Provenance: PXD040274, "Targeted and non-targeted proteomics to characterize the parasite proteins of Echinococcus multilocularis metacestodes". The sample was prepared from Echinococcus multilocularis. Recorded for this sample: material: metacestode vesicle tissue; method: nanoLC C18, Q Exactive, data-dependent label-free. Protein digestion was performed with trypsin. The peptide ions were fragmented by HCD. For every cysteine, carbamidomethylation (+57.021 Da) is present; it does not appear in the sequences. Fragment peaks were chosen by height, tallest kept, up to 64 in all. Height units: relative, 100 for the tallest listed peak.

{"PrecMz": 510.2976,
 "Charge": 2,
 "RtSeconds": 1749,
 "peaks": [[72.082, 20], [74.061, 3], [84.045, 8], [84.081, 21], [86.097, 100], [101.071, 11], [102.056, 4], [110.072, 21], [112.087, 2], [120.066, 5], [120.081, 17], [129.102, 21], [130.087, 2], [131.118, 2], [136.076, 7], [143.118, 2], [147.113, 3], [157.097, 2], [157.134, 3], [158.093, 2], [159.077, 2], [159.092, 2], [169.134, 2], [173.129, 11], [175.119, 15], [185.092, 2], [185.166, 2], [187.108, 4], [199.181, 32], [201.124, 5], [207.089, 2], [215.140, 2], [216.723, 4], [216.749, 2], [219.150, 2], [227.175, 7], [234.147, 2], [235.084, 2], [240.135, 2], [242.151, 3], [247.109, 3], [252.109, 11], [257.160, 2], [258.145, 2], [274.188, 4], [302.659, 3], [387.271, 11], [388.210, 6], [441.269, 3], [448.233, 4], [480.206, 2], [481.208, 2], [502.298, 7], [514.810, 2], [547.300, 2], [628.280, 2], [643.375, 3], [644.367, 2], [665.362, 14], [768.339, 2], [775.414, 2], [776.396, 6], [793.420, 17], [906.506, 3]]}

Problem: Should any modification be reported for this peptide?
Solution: Modifications to report: none.

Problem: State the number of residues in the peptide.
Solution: Number of residues: 8.

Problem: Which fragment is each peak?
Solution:
86.10 immonium L/I
199.18 a2
72.08 immonium V
793.42 y6
175.12 y1
665.36 y5
387.27 y3
101.07 immonium Q
84.05 immonium Q-NH3
136.08 immonium Y
227.18 b2
502.30 y4
388.21 y6-H2O++
776.40 y6-NH3
274.19 y2
906.51 y7
242.15 int(LQ)
775.41 y6-H2O
112.09 immonium R-NH3
257.16 y2-NH3
158.09 y1-NH3

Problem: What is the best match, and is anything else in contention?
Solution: LLQYDIVR (firm, 99%)

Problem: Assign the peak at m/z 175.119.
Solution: For m/z 175.119, the assignment is y1: the last residue (R), charge 1+.

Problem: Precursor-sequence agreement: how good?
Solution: Calc. m/z 510.2978, error -0.5 ppm.